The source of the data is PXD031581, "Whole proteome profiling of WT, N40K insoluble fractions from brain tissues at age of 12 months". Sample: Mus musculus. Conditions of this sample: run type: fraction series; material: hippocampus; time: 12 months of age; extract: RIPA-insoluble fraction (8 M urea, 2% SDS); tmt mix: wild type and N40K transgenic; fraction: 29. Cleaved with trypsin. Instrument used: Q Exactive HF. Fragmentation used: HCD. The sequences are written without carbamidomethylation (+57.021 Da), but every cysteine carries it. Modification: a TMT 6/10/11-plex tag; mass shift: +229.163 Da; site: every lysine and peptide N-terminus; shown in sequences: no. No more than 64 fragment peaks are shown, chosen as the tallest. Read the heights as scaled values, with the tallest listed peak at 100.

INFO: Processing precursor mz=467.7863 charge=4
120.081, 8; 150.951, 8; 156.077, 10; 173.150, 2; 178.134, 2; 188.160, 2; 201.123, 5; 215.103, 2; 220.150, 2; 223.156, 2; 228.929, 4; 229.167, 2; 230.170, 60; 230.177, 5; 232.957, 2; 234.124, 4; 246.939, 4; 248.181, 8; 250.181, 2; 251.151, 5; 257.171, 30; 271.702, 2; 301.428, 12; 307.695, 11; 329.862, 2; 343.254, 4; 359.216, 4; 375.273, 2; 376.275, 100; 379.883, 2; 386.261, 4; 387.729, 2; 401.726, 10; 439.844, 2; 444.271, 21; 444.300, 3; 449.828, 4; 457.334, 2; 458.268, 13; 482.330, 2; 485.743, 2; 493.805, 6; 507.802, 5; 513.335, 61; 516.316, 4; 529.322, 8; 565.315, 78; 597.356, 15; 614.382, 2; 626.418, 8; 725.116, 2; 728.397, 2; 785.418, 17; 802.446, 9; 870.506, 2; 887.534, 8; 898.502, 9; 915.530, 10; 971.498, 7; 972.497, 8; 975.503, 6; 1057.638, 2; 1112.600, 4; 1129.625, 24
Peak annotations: 376.275 y(1) +K | 513.335 y(2) +H | 257.171 y(2)++ | 626.418 y(3) +L | 343.254 b(1) +L | 250.181 b(2)++ +R | 614.382 b(3) +D | 307.695 b(3)++ | 802.446 b(5) +MG | 401.726 b(5)++ | 915.530 b(6) +I | 458.268 b(6)++ | 507.802 b(7)++ +V | 1129.625 b(8) +D | 565.315 b(8)++ | 482.330 b(2)-NH3 | 597.356 b(3)-NH3 | 728.397 b(4)-NH3 | 785.418 b(5)-NH3 | 898.502 b(6)-NH3 | 1112.600 b(8)-NH3 | 887.534 a(6) | 215.103 internal-VD | 223.156 internal-LH-CO | 251.151 internal-LH | 230.170 intact tag
Sequence: LRDMGIVDILHK (very strong)
Calculated monoisotopic mass: 1867.1119 Da
Precursor error: +2.2 ppm
Bonds covered: 10 of 11
Residues whose order the peaks leave open: M4-G5